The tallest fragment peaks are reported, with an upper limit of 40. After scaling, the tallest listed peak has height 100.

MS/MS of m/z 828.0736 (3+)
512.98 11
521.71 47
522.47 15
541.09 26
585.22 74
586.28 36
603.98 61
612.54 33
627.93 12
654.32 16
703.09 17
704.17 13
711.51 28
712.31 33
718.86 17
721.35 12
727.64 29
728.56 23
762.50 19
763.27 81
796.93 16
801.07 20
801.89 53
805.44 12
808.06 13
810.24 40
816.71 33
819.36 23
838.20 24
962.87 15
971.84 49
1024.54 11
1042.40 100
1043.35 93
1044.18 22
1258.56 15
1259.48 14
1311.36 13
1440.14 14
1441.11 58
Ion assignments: y10 1042.40, b4 585.22, b11-H2O^2+ 603.98, b18^2+ 971.84, y10^2+ 521.71, b11^2+ 612.54, y5 541.09, y7 801.07, a5 654.32, y12 1258.56, y12 iso1 1259.48, b12 or y13-H2O 1311.36, b13^2+ 721.35, a9 or y10-H2O 1024.54
Possible sequences:
#1 (+229.16)-ANGLPSGPETASEPGSPYPDGPR	90%
PTMs: a TMT 6/10/11-plex tag on the N-terminus; Elemental formula: C104[13C]4H165N28[15N]O38; Calculated mass: 2481.1975 Da; Precursor error: +0.6 ppm; Explained intensity: 40%; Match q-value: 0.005; Protein: Pleckstrin homology domain-containing family A member 6 (Plekha6, Q7TQG1); Position in protein: 236-258; Organism: Mus musculus; Neutral mass: 2481.199 Da

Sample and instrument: The study's record names Homo sapiens and Mus musculus. Conditions of this sample: material: hippocampus; tmt channels: Ubqln2 knockout and wild type littermates mixed; method: TMT10-plex SPS-MS3, Orbitrap Fusion; fraction: 8. Digest: trypsin. Method used for fragmentation: CID. MS2 resolution: low (0.5 m/z tolerance).